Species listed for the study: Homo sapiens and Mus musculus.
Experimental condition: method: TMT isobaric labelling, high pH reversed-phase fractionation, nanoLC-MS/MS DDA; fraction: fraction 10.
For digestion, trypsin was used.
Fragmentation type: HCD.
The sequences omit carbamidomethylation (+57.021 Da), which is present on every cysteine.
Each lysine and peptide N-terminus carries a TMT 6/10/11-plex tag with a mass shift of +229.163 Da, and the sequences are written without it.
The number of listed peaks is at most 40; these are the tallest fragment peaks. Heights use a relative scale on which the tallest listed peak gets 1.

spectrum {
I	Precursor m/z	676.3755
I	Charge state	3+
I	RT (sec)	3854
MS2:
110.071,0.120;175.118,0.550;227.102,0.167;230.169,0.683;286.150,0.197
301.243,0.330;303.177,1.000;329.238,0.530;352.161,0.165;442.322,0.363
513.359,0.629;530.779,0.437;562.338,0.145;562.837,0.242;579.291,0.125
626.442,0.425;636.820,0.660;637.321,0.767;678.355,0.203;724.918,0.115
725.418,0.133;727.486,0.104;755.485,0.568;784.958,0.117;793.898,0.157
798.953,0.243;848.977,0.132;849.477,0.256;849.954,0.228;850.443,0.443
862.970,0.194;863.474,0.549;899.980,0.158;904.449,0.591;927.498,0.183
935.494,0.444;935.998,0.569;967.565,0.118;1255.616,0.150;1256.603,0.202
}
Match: VIALEPDRPEVFEQR
Estimated probability: 99%
Molecular formula: C88[13C]4H148N23[15N]O27 | Monoisotopic mass: 2026.1050 Da | Mass error: -0.2 ppm | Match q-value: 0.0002 | Protein: Tetratricopeptide repeat domain 13 (Ttc13, A0A1L1SSC7) | Order not fixed by the main ion series: P6-D7, P9-E10, F12-E13
Assignments: [(175.12, "y1"), (227.10, "int EP"), (230.17, "tag ion"), (286.15, "y2-17"), (301.24, "a1"), (303.18, "y2"), (329.24, "b1"), (442.32, "b2"), (513.36, "b3"), (530.78, "y8^2"), (562.34, "b8^2"), (579.29, "y4"), (626.44, "b4"), (636.82, "y10^2"), (637.32, "y10^2+i"), (678.36, "y5"), (724.92, "b11^2"), (725.42, "b11^2+i"), (727.49, "a5"), (755.49, "b5"), (862.97, "b13^2"), (904.45, "y7"), (967.57, "b7"), (1255.62, "y10-17")]